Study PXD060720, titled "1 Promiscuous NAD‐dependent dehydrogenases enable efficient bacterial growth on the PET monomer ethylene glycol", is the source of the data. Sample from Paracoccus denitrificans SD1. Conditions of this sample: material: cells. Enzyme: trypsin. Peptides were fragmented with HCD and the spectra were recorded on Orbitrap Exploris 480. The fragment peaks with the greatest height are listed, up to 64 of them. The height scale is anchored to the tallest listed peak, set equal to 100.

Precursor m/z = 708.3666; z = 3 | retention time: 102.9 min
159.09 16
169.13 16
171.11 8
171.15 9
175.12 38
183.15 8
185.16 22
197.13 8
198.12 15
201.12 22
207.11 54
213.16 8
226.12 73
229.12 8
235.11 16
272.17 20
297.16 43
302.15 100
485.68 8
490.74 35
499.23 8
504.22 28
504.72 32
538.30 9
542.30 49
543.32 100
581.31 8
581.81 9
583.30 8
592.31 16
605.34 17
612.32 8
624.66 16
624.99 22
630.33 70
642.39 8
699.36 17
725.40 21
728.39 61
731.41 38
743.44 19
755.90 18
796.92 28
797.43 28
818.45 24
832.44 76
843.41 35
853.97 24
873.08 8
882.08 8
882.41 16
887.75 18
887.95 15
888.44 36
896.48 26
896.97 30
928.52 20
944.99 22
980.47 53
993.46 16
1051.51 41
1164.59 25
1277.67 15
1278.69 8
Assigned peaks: y1 175.12; y5 542.30; y6 728.39; y7 843.41; y8 980.47; y8++ 490.74; y9 1051.51; y10 1164.59; y11 1277.67; y13++ 731.41; y14++ 796.92; y15++ 832.44; y16++ 896.48; y17++ 944.99; b2 235.11; y11-H2O++ 630.33; y16-NH3++ 887.95; a2 207.11; internal PQ-CO 198.12; internal PQ 226.12; internal PQA 297.16; internal PQAMA 499.23; internal PQAMAL 612.32; immonium W 159.09
Top hit: FSPQAMALLLAHDWPGNVR
Match confidence: very high, 99%
PTMs: none
Matched intensity: 51%
Cleavages seen: 13 of 18
Organism: Paracoccus denitrificans
Neutral mass: 2122.078 Da